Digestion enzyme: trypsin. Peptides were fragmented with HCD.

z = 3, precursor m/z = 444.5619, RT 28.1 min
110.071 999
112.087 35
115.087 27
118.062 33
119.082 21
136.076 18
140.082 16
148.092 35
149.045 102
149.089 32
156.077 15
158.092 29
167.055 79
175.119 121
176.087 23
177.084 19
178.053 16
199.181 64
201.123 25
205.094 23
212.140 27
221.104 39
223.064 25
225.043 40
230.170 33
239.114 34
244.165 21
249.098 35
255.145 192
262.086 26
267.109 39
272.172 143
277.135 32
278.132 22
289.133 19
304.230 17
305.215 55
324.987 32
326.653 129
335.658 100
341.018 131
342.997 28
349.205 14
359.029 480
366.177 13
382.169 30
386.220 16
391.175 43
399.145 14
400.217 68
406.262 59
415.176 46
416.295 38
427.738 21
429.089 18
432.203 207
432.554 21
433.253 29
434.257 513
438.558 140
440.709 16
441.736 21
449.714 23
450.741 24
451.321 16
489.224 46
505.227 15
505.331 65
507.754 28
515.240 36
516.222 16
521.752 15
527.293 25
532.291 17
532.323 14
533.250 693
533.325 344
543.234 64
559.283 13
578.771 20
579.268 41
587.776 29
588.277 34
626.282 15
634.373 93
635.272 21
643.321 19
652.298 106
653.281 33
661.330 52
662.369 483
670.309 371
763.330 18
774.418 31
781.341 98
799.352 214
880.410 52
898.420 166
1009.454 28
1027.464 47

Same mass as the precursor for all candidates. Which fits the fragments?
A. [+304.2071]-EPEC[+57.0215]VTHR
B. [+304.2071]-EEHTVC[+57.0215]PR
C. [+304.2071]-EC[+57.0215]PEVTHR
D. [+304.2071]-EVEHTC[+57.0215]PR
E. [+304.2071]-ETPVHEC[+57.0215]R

Answer: D
The number of matched b and y ions is 4 for A, 7 for B, 4 for C, 14 for D and 4 for E.

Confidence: secure, 99%
What each peak is: imm H = 110.071, imm R-NH3 = 112.087, y1-NH3 = 158.092, y1 = 175.119, internal-HT-H2O = 221.104, internal-HT = 239.114, internal-EH-H2O = 249.098, y2-NH3 = 255.145, internal-TC[+57.0215] = 262.086, internal-EH = 267.109, y2 = 272.172, tag ion = 305.215, y5-H2O 2+ = 326.653, y5 2+ = 335.658, internal-VEH = 366.177, y6-H2O 2+ = 391.175, internal-HTC[+57.0215] = 399.145, b4 2+ = 400.217, a1 = 406.262, y3-NH3 = 415.176, y3 = 432.203, b1 = 434.257, prec-H2O 3+ = 438.558, y7-H2O 2+ = 440.709, b5-H2O 2+ = 441.736, y7 2+ = 449.714, b5 2+ = 450.741, a2 = 505.331, y4-H2O = 515.240, y4-NH3 = 516.222, b6-H2O 2+ = 521.752, y4 = 533.250, b2 = 533.325, a3 = 634.373, y5-H2O = 652.298, y5-NH3 = 653.281, b3 = 662.369, y5 = 670.309, y6-H2O = 781.341, y6 = 799.352, y7-H2O = 880.410, y7 = 898.420